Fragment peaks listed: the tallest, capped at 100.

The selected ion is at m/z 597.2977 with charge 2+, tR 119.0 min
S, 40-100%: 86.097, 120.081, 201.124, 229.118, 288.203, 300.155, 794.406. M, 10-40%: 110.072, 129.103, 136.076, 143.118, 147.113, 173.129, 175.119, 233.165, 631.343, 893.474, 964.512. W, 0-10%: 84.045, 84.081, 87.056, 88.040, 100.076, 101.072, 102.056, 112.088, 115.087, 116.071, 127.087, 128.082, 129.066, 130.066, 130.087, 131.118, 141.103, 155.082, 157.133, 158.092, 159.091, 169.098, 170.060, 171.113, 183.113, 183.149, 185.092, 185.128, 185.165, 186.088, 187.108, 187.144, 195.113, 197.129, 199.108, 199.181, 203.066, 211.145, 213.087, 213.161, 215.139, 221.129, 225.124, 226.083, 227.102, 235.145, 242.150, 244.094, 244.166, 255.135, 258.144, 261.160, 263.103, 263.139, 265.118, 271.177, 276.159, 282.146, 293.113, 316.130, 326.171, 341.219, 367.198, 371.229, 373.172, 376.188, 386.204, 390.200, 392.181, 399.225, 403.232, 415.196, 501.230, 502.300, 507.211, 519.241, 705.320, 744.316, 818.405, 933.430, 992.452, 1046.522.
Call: FLDIWENEK 99%
Elemental formula: C56H80N12O17
Monoisotopic mass: 1192.5764 Da
Precursor mass error: +3.7 ppm
Share of listed intensity explained: 29%
Cleavages seen: 8 of 8
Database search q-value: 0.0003
Protein match: Uncharacterized protein F37A4.1 (F37A4.1, P41879)
Position in protein: 100-108
Protein's organism: Caenorhabditis elegans
Matched peaks: 86.097 = immonium L/I, 120.081 = immonium F, 233.165 = a2, 147.113 = y1, 129.103 = y1-H2O, 933.430 = y7, 159.091 = immonium W, 261.160 = b2, 390.200 = y3, 705.320 = y5, 84.081 = immonium K-NH3, 376.188 = b3, 130.087 = y1-NH3, 519.241 = y4, 102.056 = immonium E, 84.045 = immonium E-H2O, 258.144 = y2-H2O, 88.040 = immonium D, 501.230 = y4-H2O, 818.405 = y6, 87.056 = immonium N, 373.172 = y3-NH3, 415.196 = int. DIW, 1046.522 = y8, 276.159 = y2
Another precursor seems to contribute: DLAVYEVDLR/2 at m/z 596.82, with 175.119 = y1, 229.118 = b2, 288.203 = y2, 300.155 = b3, 399.225 = b4, 403.232 = y3, 502.300 = y4, 631.343 = y5, 794.406 = y6, 893.474 = y7, 964.512 = y8

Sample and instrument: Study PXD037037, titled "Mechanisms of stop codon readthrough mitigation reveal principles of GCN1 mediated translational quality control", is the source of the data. The study covers Caenorhabditis elegans and Homo sapiens. enzyme=trypsin. Note that the data were acquired on Q Exactive HF with HCD fragmentation.